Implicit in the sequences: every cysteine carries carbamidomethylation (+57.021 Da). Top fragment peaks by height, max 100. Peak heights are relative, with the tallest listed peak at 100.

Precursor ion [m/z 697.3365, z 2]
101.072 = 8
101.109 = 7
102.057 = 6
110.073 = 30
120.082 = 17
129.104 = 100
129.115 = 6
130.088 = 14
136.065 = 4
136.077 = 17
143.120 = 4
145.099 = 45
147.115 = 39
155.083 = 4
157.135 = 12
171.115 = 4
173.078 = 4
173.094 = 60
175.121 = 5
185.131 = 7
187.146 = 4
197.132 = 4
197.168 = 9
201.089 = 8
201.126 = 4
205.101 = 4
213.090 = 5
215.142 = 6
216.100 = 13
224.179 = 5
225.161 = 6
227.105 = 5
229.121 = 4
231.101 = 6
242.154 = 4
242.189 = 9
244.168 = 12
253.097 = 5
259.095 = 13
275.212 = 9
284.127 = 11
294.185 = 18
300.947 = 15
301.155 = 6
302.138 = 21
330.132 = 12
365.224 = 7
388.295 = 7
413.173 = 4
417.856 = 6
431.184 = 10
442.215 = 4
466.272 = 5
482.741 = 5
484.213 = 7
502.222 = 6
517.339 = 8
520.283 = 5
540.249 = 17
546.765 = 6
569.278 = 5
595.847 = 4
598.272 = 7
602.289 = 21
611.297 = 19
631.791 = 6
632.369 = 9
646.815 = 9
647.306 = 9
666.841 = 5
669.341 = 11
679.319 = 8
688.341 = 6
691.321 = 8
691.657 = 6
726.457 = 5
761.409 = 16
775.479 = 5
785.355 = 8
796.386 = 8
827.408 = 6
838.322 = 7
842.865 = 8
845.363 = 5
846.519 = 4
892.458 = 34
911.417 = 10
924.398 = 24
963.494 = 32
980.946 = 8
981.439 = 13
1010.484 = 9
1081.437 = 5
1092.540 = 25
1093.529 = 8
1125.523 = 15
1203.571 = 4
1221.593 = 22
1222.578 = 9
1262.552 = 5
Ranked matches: {"TAEEAMEDELKK": "99%"}
PTMs: none | Elemental formula: C57H96N14O24S | Precursor mass error: +10.2 ppm | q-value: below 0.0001 | Measured neutral mass: 1392.658 Da | Order not fixed by the main ion series: none
Marked peaks: imm(K) at 101.109, imm(E) at 102.057, y1-H2O at 129.104, y1-NH3 at 130.088, a2 at 145.099, y1 at 147.115, b2-H2O at 155.083, b2 at 173.094, y2 at 275.212, b3-H2O at 284.127, b3 at 302.138, AEE internal at 330.132, y3 at 388.295, b4-H2O at 413.173, b4 at 431.184, b5-H2O at 484.213, b5 at 502.222, y4 at 517.339, y10-H2O(2+) at 602.289, y10(2+) at 611.297, y5 at 632.369, y11(2+) at 646.815, parent-H2O(2+) at 688.341, y6 at 761.409, y7 at 892.458, y8 at 963.494, y9 at 1092.540, y10-H2O at 1203.571, y10 at 1221.593

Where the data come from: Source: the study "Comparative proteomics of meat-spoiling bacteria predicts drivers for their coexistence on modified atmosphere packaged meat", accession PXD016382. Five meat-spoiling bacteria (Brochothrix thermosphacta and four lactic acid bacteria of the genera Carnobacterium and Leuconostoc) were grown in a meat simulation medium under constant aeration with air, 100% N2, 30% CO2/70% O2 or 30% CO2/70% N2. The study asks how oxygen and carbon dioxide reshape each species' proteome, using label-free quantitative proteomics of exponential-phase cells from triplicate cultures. Sample details: material: bacterial cells; medium: meat simulation medium; time: exponential growth phase. The peptides result from digestion with trypsin. Instrument and fragmentation method: Q Exactive HF-X, HCD.